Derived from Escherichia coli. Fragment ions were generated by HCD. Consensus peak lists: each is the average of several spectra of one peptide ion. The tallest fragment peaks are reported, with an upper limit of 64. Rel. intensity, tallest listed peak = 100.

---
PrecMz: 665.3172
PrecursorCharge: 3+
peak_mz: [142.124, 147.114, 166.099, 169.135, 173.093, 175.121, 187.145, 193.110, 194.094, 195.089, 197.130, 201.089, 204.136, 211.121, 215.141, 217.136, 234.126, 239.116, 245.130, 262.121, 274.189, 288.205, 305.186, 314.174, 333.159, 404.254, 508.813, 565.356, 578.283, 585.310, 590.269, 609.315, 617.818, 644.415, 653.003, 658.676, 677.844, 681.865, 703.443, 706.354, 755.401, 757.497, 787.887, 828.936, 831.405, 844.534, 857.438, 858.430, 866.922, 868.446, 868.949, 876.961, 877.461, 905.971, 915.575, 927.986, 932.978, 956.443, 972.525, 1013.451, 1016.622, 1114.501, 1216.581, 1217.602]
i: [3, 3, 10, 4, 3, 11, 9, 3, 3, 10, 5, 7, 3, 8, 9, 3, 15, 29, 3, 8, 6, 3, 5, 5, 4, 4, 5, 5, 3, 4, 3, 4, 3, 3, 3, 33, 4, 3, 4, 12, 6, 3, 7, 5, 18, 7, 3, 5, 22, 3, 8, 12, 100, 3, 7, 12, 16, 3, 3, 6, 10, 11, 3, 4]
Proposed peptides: {"NFASYGHLMGEMPREVR": 0.99}
PTMs: none
Formula: C86H132N26O25S2
Calculated monoisotopic mass: 1992.9298 Da
Cleavages seen: 8 of 16
Organism: Escherichia coli
Order not shown by the fragments: N1-F2, L8-E15
Fragment ions:
175.121,y(1)
274.189,y(2)
609.315,y(10)^2
677.844,y(11)^2
706.354,y(12)^2
787.887,y(13)^2
831.405,y(14)^2
866.922,y(15)^2
578.283,y(15)^3
262.121,b(2)
333.159,b(3)
234.126,a(2)